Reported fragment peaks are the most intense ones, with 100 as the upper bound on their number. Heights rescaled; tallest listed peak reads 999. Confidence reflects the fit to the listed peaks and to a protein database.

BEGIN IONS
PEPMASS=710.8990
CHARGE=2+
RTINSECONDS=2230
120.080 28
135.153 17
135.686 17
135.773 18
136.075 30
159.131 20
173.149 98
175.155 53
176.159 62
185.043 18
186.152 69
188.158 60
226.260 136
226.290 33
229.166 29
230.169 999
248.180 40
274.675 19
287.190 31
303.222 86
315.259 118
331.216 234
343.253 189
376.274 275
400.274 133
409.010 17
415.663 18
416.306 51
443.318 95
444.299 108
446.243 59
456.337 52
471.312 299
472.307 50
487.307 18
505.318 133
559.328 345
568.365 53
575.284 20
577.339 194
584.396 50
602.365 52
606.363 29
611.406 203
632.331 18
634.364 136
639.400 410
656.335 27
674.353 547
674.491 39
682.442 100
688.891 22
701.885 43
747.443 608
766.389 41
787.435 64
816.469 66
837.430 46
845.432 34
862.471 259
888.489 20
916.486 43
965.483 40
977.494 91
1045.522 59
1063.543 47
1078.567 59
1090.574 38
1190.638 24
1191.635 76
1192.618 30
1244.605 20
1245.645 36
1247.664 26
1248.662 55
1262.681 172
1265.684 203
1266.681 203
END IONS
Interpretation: (+229.16)-TIDDLEEK(+229.16) (firm)
PTMs: a TMT 6/10/11-plex tag on the N-terminus and a TMT 6/10/11-plex tag on K8
Calculated monoisotopic mass: 1419.7863 Da
Source protein: Tropomyosin alpha-4 chain (TPM4, P67936)
Location: 216-223
Organism: Homo sapiens
Precursor neutral mass: 1419.783 Da
Order not fixed by the main ion series: none
Ion assignments: 230.169 cleaved tag; 747.443 y4; 674.353 b4; 559.328 b3; 376.274 y1; 862.471 y5; 331.216 b1; 634.364 y3; 505.318 y2; 444.299 b2; 977.494 y6; 303.222 a1; 787.435 b5; 1045.522 b7; 416.306 a2; 701.885 p-H2O++; 916.486 b6; 1090.574 y7; 888.489 a6; 487.307 y2-H2O

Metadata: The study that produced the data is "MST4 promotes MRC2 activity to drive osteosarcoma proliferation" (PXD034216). The sample material stems from Homo sapiens. The sample: strain: SaOS-2; material: osteosarcoma cells; tmt mix: MST4 overexpression and empty vector control, three replicates each. Proteins were digested with trypsin. Data were collected with HCD fragmentation on Orbitrap Fusion.